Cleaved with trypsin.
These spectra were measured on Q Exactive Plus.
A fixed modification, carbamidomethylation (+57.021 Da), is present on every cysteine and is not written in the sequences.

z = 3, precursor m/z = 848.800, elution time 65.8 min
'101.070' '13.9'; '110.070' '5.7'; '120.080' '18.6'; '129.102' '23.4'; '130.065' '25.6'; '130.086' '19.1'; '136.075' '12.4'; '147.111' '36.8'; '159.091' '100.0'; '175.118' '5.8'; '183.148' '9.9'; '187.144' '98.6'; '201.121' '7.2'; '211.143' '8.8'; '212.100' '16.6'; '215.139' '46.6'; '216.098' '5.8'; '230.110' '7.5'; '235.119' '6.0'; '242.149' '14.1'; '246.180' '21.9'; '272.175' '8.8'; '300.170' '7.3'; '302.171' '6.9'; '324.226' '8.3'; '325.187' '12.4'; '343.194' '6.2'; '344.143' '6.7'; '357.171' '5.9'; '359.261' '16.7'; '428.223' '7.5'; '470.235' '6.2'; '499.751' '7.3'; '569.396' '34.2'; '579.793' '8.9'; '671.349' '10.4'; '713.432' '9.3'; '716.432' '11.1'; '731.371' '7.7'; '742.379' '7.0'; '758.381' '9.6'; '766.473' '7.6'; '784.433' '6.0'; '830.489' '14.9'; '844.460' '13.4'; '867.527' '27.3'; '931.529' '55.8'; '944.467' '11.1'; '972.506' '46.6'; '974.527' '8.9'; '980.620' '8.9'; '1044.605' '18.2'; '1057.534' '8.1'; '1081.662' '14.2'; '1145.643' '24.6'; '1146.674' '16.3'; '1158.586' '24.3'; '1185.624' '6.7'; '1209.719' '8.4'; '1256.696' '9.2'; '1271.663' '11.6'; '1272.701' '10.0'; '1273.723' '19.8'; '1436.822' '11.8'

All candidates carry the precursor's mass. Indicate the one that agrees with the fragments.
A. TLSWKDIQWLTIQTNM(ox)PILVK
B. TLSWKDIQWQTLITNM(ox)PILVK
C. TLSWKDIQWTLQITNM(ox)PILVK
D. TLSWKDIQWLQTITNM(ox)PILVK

D fits best. How many b and y ions does each candidate match? 16 for A, 15 for B, 15 for C and 18 for D.

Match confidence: very strong
Peak labels: [(147.111, "y1+"), (246.180, "y2+"), (359.261, "y3+"), (569.396, "y5+"), (716.432, "y6+"), (830.489, "y7+"), (931.529, "y8+"), (1044.605, "y9+"), (1145.643, "y10+"), (1273.723, "y11+"), (215.139, "b2+"), (302.171, "b3+"), (731.371, "b6+"), (844.460, "b7+"), (972.506, "b8+"), (1158.586, "b9+"), (579.793, "b9++"), (1271.663, "b10+"), (129.102, "y1-H2O+"), (130.086, "y1-NH3+"), (766.473, "y7-CH4SO+"), (867.527, "y8-CH4SO+"), (1209.719, "y11-CH4SO+"), (1256.696, "y11-NH3+"), (470.235, "b4-H2O+"), (742.379, "b12-NH3++"), (187.144, "a2+"), (183.148, "PI-CO internal"), (201.121, "LS internal"), (211.143, "PI internal"), (212.100, "QT-H2O internal"), (216.098, "TN internal"), (230.110, "QT internal"), (242.149, "IQ internal"), (272.175, "WL-CO internal"), (300.170, "WL internal"), (324.226, "PIL internal"), (325.187, "LQT-H2O internal"), (343.194, "LQT internal"), (428.223, "IQW internal"), (101.070, "imm Q"), (159.091, "imm W")]